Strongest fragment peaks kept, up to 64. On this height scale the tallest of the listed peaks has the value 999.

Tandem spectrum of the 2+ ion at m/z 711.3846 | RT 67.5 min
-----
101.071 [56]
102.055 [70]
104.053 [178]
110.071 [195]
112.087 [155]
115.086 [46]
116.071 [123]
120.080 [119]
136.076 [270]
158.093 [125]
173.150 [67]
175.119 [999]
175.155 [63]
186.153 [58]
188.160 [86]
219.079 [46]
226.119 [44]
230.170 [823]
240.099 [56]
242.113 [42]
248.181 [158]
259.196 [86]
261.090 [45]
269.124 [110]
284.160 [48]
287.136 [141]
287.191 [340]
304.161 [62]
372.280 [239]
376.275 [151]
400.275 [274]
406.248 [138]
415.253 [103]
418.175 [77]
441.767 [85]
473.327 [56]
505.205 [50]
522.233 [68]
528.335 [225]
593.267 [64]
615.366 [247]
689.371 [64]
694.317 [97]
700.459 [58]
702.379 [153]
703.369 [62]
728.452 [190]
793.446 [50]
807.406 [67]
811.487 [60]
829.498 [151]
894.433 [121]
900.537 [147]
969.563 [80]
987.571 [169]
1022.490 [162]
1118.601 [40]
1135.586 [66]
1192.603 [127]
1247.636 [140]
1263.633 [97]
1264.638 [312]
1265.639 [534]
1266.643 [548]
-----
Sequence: [+229.1629]-GIQSLTASMER - firm, 99%
Modified residues: a TMT 6/10/11-plex tag on the N-terminus
Calculated mass: 1420.7547 Da
Precursor mass error: -0.0 ppm
Matched intensity: 61%
Bond coverage: 10 of 10
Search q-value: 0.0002
Protein match: Complement C3 (LOC484960, A0A8C0P4C6)
Protein positions: 1162-1172
Organism: Canis lupus
Measured neutral mass: 1420.755 Da
Order not fixed by the main ion series: none
Fragment assignments: Q immonium 101.07, E immonium 102.06, M immonium 104.05, R-NH3 immonium 112.09, y1-NH3 158.09, y1 175.12, int SM 219.08, tag ion 230.17, a1 259.20, int ME 261.09, y2-NH3 287.14, b1 287.19, y2 304.16, a2 372.28, b2 400.28, y3-NH3 418.18, y4-NH3 505.21, y4 522.23, b3 528.34, y5 593.27, b4 615.37, y6 694.32, a5 700.46, p-H2O++ 702.38, b5 728.45, y7 807.41, b6-H2O 811.49, b6 829.50, y8 894.43, b7 900.54, b8-H2O 969.56, b8 987.57, y9 1022.49, b9 1118.60, y10 1135.59, b10 1247.64

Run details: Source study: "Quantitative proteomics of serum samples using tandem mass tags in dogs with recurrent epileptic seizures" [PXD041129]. Material from Canis lupus was analysed. Peptides were generated by digestion with trypsin. Analysis was carried out on Q Exactive.